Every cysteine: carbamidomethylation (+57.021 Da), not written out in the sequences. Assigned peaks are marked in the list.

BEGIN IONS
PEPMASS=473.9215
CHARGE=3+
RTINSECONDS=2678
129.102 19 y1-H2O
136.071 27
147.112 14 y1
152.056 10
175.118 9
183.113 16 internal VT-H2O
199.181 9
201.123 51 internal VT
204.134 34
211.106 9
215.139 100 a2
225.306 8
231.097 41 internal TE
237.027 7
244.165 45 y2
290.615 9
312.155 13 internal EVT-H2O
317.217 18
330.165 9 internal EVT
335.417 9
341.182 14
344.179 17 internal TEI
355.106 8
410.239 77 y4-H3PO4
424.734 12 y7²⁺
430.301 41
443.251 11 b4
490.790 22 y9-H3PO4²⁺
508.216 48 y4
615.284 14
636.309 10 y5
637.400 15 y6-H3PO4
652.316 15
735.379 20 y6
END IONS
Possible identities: {"LEVTEIVKPS(+79.97)PK": "99%"}
Formula: C61H107N14O22P | Monoisotopic mass: 1418.7422 Da | Error: +0.3 ppm | Bonds covered: 7 of 11 | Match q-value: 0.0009

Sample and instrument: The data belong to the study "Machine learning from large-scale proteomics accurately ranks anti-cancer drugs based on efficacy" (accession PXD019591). Derived from Homo sapiens. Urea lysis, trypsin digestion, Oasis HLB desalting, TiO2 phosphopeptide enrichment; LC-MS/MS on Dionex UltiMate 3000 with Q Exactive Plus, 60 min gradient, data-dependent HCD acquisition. Conditions of this sample: material: cancer cell line. The digesting enzyme was trypsin. Instrument = Q Exactive Plus.